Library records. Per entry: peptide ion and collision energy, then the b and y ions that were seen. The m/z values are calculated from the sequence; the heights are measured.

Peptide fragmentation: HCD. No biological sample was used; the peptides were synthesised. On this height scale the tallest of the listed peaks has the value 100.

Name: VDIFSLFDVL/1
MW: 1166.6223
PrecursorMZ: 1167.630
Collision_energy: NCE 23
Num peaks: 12
328.19 7 b3
475.26 17 b4
493.27 4 y4
562.29 34 b5
606.35 6 y5
675.37 51 b6
693.38 7 y6
822.44 37 b7
840.45 6 y7
937.47 100 b8
953.53 2 y8
1036.54 72 b9

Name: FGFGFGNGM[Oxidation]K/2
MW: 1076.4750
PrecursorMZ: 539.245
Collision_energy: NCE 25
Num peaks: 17
147.11 6 y1
205.10 46 b2
294.15 2 y2
335.15 3 y6 2+
351.17 7 y3
352.17 16 b3
409.19 13 b4
437.20 62 y8 2+
465.21 5 y4
465.71 8 y9 2+
522.23 42 y5
556.26 6 b5
669.30 33 y6
726.32 100 y7
727.32 17 b7
873.39 42 y8
930.41 48 y9

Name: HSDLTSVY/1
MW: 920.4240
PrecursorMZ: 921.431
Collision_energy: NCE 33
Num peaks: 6
225.10 87 b2
340.13 100 b3
453.21 81 b4
554.26 43 b5
641.29 47 b6
740.36 51 b7

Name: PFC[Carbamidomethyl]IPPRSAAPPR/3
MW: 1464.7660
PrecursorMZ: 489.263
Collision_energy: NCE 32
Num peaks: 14
175.12 11 y1
245.13 11 b2
272.17 2 y2
369.22 3 y3
377.72 1 y7 2+
405.16 12 b3
426.25 3 y8 2+
474.77 62 y9 2+
531.31 23 y10 2+
549.28 1 b10 2+
598.33 4 y6
611.33 100 y11 2+
684.86 91 y12 2+
948.54 1 y9

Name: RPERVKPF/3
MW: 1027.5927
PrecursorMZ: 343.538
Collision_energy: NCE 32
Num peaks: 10
166.09 4 y1
254.16 23 b2
263.14 42 y2
270.16 57 b4 2+
319.69 18 b5 2+
383.20 20 b3
383.74 100 b6 2+
436.75 9 y7 2+
638.37 6 b5
872.50 8 y7